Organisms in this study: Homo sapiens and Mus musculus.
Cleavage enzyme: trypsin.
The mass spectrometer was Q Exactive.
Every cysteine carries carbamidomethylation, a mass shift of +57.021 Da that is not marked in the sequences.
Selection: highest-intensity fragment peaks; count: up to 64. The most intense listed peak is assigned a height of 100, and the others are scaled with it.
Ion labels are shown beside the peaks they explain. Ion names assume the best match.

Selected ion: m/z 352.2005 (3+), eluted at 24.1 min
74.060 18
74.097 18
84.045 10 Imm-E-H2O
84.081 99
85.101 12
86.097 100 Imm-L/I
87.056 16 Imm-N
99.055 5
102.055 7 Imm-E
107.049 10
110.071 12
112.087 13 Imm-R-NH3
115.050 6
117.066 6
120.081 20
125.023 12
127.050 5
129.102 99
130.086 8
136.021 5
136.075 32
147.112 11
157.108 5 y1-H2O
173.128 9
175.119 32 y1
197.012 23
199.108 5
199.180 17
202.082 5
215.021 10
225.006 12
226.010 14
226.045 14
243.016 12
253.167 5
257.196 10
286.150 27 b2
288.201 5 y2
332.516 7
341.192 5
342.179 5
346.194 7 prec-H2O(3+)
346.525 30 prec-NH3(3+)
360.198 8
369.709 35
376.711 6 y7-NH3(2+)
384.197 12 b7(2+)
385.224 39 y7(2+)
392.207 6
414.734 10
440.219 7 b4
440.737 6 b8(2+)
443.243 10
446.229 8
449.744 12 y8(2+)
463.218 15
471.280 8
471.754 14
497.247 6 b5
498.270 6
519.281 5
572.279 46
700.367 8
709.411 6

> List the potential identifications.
{"REPGGNRLR": "99%"}